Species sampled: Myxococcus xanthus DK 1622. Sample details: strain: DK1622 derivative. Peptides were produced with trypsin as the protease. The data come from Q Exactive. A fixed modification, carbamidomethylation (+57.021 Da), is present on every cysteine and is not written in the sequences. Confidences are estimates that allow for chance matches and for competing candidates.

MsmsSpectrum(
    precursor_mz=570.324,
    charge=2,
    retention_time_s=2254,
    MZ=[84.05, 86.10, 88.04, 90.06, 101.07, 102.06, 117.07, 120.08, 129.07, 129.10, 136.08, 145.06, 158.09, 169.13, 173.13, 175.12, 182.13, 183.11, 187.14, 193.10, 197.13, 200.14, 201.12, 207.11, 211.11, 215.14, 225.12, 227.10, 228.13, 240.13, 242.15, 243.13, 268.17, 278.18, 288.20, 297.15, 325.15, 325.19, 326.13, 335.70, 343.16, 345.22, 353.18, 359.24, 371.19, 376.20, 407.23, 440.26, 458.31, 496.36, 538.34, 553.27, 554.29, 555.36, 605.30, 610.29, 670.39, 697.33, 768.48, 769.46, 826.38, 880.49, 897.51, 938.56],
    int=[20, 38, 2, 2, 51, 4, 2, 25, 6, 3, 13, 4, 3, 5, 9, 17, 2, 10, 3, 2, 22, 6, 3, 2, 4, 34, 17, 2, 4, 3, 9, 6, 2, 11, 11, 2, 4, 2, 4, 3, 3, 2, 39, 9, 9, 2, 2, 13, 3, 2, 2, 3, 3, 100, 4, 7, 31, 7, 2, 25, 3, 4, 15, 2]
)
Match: ELQVDPVALR (prob. 0.99)
Calculated mass: 1138.6346 Da
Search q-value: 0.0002
Neutral mass: 1138.633 Da
Order not fixed by the main ion series: E1-L2
Ions assigned: y5 (555.36), imm Q (101.07), b3-H2O (353.18), imm L/I (86.10), a2 (215.14), y6 (670.39), y7 (769.46), PV internal (197.13), imm E-H2O (84.05), y1 (175.12), b2-H2O (225.12), y8 (897.51), y8-H2O++ (440.26), y2 (288.20), y5++ (278.18), b3 (371.19), y3 (359.24), LQ internal (242.15), b2 (243.13), QV-CO internal (200.14), PV-CO internal (169.13), a1 (102.06), y8-NH3 (880.49), QV internal (228.13), y4 (458.31), QVD internal (343.16), y1-NH3 (158.09), y6++ (335.70), imm D (88.04), PVA internal (268.17), y5-NH3 (538.34)